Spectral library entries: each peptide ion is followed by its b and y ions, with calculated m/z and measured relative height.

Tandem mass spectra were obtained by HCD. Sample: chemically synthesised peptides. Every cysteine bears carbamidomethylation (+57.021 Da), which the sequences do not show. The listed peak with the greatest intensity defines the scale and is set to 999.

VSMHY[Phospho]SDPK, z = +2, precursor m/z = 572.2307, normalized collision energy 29
147.113 ... 60 y1
244.166 ... 999 y2
455.207 ... 50 b4
479.180 ... 10 y7^2+
522.696 ... 20 y8^2+
689.254 ... 10 y5
698.237 ... 60 b5
785.269 ... 20 b6
826.313 ... 20 y6
900.296 ... 999 b7
957.354 ... 10 y7
1044.386 ... 10 y8

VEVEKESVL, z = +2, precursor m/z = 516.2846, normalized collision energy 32
132.102 ... 350 y1
229.118 ... 999 b2
231.170 ... 50 y2
328.187 ... 70 b3
401.203 ... 10 b7^2+
402.229 ... 10 y7^2+
447.245 ... 20 y4
457.229 ... 50 b4
575.340 ... 230 y5
585.324 ... 20 b5
704.383 ... 200 y6
714.367 ... 70 b6
801.399 ... 250 b7
803.451 ... 420 y7
900.467 ... 40 b8
932.494 ... 120 y8

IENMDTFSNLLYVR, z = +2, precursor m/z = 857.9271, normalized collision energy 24
175.119 ... 310 y1
243.134 ... 450 b2
274.187 ... 320 y2
357.177 ... 639 b3
437.251 ... 699 y3
488.217 ... 100 b4
550.335 ... 370 y4
603.244 ... 210 b5
663.419 ... 180 y5
679.842 ... 30 y11^2+
704.292 ... 110 b6
736.864 ... 160 y12^2+
777.462 ... 210 y6
801.385 ... 110 y13^2+
851.360 ... 70 b7
864.494 ... 719 y7
1011.562 ... 669 y8
1052.435 ... 70 b9
1112.610 ... 679 y9
1165.519 ... 150 b10
1227.637 ... 999 y10
1278.604 ... 80 b11
1358.677 ... 340 y11
1472.720 ... 470 y12
1540.735 ... 30 b13
1601.763 ... 30 y13

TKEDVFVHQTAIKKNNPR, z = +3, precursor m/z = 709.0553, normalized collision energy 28
175.119 ... 20 y1
230.150 ... 250 b2
272.172 ... 30 y2
359.193 ... 110 b3
378.727 ... 30 y6^2+
386.215 ... 10 y3
435.269 ... 10 y7^2+
470.788 ... 20 y8^2+
474.219 ... 60 b4
500.258 ... 50 y4
521.312 ... 30 y9^2+
542.775 ... 30 b9^2+
573.288 ... 70 b5
585.341 ... 60 y10^2+
593.299 ... 20 b10^2+
628.353 ... 100 y5
628.817 ... 50 b11^2+
653.871 ... 240 y11^2+
685.359 ... 40 b12^2+
703.405 ... 360 y12^2+
720.356 ... 20 b6
749.407 ... 20 b13^2+
756.448 ... 90 y6
776.939 ... 370 y13^2+
813.454 ... 20 b14^2+
819.425 ... 40 b7
826.473 ... 200 y14^2+
869.532 ... 60 y7
883.987 ... 340 y15^2+
927.497 ... 10 b16^2+
948.508 ... 999 y16^2+
956.484 ... 30 b8
1012.555 ... 10 y17^2+
1041.616 ... 80 y9
1169.675 ... 50 y10
1306.734 ... 30 y11

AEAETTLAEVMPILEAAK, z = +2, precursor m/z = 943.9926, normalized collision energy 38
147.113 ... 100 y1
201.087 ... 999 b2
218.150 ... 110 y2
272.124 ... 450 b3
289.187 ... 250 y3
401.167 ... 160 b4
418.230 ... 290 y4
502.214 ... 60 b5
531.314 ... 390 y5
603.262 ... 50 b6
644.398 ... 20 y6
716.346 ... 20 b7
741.451 ... 809 y7
787.383 ... 20 b8
872.491 ... 340 y8
971.559 ... 190 y9
1100.602 ... 170 y10
1171.639 ... 260 y11
1284.723 ... 80 y12
1385.771 ... 40 y13

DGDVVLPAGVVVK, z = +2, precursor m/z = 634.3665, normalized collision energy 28
147.113 ... 20 y1
173.056 ... 40 b2
246.181 ... 20 y2
288.083 ... 569 b3
335.218 ... 20 y7^2+
345.250 ... 70 y3
387.151 ... 420 b4
391.760 ... 10 y8^2+
486.219 ... 320 b5
501.340 ... 30 y5
572.377 ... 20 y6
599.304 ... 110 b6
669.429 ... 999 y7
782.513 ... 629 y8
881.582 ... 529 y9
980.650 ... 50 y10

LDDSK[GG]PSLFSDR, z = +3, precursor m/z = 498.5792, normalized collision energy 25
175.119 ... 130 y1
229.118 ... 400 b2
262.627 ... 150 y4^2+
290.146 ... 30 y2
319.169 ... 60 y5^2+
337.161 ... 40 b5^2+
344.145 ... 80 b3
377.178 ... 410 y3
411.211 ... 589 y7^2+
429.204 ... 30 b7^2+
431.177 ... 40 b4
485.746 ... 70 b8^2+
524.246 ... 929 y4
532.280 ... 140 y8^2+
575.796 ... 120 y9^2+
633.310 ... 230 y10^2+
637.330 ... 230 y5
673.315 ... 200 b5
690.823 ... 340 y11^2+
724.362 ... 320 y6
821.415 ... 999 y7
857.400 ... 110 b7
970.484 ... 90 b8
1150.585 ... 30 y9

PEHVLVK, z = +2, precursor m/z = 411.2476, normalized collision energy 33
147.113 ... 999 y1
227.103 ... 170 b2
232.119 ... 30 b4^2+
246.181 ... 619 y2
288.661 ... 40 b5^2+
298.200 ... 180 y5^2+
359.265 ... 330 y3
364.162 ... 659 b3
458.334 ... 220 y4
463.230 ... 669 b4
576.314 ... 420 b5
595.393 ... 360 y5
675.382 ... 50 b6
724.435 ... 270 y6

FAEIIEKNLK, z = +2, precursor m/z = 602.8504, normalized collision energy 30
147.113 ... 350 y1
219.113 ... 999 b2
260.197 ... 110 y2
348.155 ... 979 b3
372.734 ... 60 y6^2+
374.240 ... 180 y3
429.276 ... 170 y7^2+
461.239 ... 240 b4
473.256 ... 50 b8^2+
493.798 ... 480 y8^2+
502.335 ... 250 y4
529.316 ... 559 y9^2+
574.324 ... 50 b5
631.377 ... 500 y5
703.366 ... 20 b6
744.461 ... 999 y6
831.461 ... 20 b7
857.545 ... 529 y7
945.504 ... 80 b8
986.588 ... 460 y8
1057.625 ... 120 y9

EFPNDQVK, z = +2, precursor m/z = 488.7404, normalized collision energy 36
147.113 ... 290 y1
246.181 ... 150 y2
277.118 ... 80 b2
350.685 ... 599 y6^2+
374.240 ... 150 y3
489.267 ... 270 y4
603.310 ... 929 y5
700.362 ... 999 y6